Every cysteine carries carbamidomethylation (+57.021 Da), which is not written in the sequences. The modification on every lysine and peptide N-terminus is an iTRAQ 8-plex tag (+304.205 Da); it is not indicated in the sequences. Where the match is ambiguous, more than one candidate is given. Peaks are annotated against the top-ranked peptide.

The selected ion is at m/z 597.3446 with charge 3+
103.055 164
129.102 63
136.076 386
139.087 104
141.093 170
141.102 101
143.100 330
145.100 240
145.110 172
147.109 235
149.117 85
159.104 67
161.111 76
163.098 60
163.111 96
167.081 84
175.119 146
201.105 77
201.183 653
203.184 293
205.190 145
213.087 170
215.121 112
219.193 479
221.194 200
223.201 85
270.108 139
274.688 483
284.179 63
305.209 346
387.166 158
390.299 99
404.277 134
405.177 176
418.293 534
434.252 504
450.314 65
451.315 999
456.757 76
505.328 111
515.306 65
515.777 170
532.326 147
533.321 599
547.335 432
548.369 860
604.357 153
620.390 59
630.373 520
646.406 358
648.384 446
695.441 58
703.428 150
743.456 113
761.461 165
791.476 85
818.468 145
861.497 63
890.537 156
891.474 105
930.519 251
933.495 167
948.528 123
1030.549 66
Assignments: [(274.688, "y2++"), (305.209, "whole tag"), (434.252, "b1+"), (451.315, "y1+"), (456.757, "y5-NH3++"), (505.328, "a2+"), (515.306, "b2-H2O+"), (533.321, "b2+"), (548.369, "y2+"), (646.406, "b3+"), (695.441, "y3+"), (703.428, "b4+"), (861.497, "b6+"), (930.519, "b7-H2O+"), (948.528, "b7+")]
Interpretation: Q[Deamidated]VIGTGSFFPK
Assignment confidence: 0.99
Lower-ranked matches: n/a
PTMs: deamidation on Q1 | Share of listed intensity explained: 36% | Bond coverage: 9 of 10 | Protein: Four and a half LIM domains protein 1 (FHL1, Q13642) | Residues: 134-144 | Taxon: Homo sapiens

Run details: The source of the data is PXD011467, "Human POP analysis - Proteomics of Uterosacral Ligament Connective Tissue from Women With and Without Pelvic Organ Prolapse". The sample comes from Homo sapiens. The sample: material: uterosacral ligament connective tissue. Cleavage enzyme: trypsin. The measurements were made on Q Exactive.